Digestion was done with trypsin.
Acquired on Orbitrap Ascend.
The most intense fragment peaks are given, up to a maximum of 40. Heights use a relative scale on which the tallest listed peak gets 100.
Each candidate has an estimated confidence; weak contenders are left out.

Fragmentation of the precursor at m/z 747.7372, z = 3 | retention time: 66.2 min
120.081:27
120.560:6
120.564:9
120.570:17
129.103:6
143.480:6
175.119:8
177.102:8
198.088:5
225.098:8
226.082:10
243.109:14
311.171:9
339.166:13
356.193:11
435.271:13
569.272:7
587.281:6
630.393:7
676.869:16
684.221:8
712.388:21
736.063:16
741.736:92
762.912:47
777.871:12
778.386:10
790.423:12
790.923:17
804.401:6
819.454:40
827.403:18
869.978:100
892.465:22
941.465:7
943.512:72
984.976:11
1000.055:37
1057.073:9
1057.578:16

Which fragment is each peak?
869.98 y15 2+; 741.74 p-H2O 3+; 943.51 y16 2+; 762.91 y13 2+; 819.45 y14 2+; 1000.06 y17 2+; 120.08 imm(F); 712.39 y12 2+; 1057.58 y18 2+ 13C; 676.87 y11 2+; 243.11 b2; 435.27 y3; 339.17 b3-NH3; 356.19 b3; 226.08 b2-NH3; 1057.07 y18 2+; 225.10 b2-H2O; 175.12 y1; 941.47 y7; 587.28 b5-NH3

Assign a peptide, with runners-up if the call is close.
QNLFTLTAGVRVEVYDIFR
Confidence: 0.99
Competing matches: n/a

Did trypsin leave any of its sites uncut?
Missed cleavages: 1; C-terminal to R11.

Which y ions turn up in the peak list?
y1, y3, y7, y11, y12, y13, y14, y15, y16, y17 and y18.